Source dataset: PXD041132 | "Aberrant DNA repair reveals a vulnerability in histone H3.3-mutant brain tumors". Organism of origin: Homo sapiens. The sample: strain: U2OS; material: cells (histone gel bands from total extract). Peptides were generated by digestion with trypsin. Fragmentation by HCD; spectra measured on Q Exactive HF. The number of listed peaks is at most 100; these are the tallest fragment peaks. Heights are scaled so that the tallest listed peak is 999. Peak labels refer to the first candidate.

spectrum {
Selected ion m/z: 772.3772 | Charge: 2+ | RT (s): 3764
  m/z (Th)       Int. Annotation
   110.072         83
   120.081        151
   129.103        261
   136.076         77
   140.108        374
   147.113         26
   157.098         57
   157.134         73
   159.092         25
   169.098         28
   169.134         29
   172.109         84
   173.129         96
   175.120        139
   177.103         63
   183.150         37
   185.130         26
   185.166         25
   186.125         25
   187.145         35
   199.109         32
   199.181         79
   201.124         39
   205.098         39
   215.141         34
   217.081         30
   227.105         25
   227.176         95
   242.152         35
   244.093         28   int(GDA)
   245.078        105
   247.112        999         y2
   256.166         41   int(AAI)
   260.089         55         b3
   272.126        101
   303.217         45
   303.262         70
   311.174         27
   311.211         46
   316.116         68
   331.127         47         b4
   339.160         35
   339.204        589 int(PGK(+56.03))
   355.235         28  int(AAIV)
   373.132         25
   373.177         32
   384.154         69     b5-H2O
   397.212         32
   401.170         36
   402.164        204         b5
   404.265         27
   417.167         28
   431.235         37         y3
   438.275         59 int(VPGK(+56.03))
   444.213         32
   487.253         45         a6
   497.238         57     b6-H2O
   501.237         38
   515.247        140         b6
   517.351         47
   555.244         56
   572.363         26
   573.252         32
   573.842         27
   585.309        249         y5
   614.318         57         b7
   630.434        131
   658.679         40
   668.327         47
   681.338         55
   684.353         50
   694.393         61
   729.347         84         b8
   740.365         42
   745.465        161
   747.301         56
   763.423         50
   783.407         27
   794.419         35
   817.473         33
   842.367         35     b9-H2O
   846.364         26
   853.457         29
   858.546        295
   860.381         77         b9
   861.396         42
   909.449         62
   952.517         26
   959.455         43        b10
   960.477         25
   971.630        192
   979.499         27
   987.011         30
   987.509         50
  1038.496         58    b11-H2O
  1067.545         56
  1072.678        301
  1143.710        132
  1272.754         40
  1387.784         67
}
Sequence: SGDAAIVDMVPGK(+56.03)PM
Conf.: high, 90%
Mods: propionylation on K13
Calculated mass: 1542.7422 Da
Backbone bonds with an ion: 10 of 14
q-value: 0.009
Precursor neutral mass: 1542.740 Da